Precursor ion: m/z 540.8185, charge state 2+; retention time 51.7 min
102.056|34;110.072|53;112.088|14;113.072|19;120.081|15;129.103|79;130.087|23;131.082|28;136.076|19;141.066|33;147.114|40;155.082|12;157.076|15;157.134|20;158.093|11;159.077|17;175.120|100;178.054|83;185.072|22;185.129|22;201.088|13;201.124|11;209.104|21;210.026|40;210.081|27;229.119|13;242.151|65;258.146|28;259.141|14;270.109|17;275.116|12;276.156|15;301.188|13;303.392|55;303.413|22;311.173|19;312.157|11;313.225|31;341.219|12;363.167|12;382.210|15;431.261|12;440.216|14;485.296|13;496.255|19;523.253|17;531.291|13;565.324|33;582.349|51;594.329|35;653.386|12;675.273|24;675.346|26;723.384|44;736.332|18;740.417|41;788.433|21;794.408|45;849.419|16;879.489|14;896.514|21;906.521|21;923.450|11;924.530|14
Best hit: IAGVSAPPGRR - near certain, 99%
Formula: C46H81N17O13 | Monoisotopic mass: 1079.6200 Da | Mass error: +2.3 ppm | Share of listed intensity explained: 31% | Bond coverage: 7 of 10 | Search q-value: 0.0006 | Source protein: Succinate--CoA ligase [ADP/GDP-forming] subunit alpha, mitochondrial (Scsalpha1, Q94522) | Location: 268-278
Fragment annotation: imm R-NH3 at 112.088, a2 at 157.134, y1-NH3 at 158.093, y1 at 175.120, b2 at 185.129, b3 at 242.151, internal VSA at 258.146, a4 at 313.225, b4 at 341.219, y4 at 485.296, y5-NH3 at 565.324, y5 at 582.349, y6 at 653.386, y7 at 740.417, y9-NH3 at 879.489, y9 at 896.514, b10 at 906.521

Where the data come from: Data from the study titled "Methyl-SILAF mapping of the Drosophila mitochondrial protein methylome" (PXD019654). The sample analysed here came from Drosophila melanogaster. Peptides were generated by digestion with trypsin. Which fragmentation method? HCD.